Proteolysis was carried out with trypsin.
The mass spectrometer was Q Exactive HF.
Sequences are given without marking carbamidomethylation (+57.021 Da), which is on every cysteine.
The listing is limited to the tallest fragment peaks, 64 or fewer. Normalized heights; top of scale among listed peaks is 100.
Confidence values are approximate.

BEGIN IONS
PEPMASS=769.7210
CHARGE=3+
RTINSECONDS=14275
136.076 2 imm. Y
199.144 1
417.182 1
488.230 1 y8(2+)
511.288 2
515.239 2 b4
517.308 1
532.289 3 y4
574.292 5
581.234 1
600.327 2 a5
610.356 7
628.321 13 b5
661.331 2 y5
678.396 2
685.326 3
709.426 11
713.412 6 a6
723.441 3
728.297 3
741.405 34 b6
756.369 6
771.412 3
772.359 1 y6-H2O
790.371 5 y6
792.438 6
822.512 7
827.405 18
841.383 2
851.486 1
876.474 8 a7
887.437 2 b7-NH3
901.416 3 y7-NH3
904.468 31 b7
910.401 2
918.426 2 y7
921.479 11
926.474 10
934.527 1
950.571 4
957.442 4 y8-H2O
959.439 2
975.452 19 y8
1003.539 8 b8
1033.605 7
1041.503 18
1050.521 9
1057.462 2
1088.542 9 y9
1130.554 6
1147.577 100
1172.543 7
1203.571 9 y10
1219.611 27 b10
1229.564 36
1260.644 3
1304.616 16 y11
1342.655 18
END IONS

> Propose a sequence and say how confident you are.
RGDWLIYVTDLGQEEHFTK [99%]

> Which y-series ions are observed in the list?
y4, y5, y6, y7, y8, y9, y10 and y11.

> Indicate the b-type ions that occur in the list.
b4, b5, b6, b7, b8 and b10.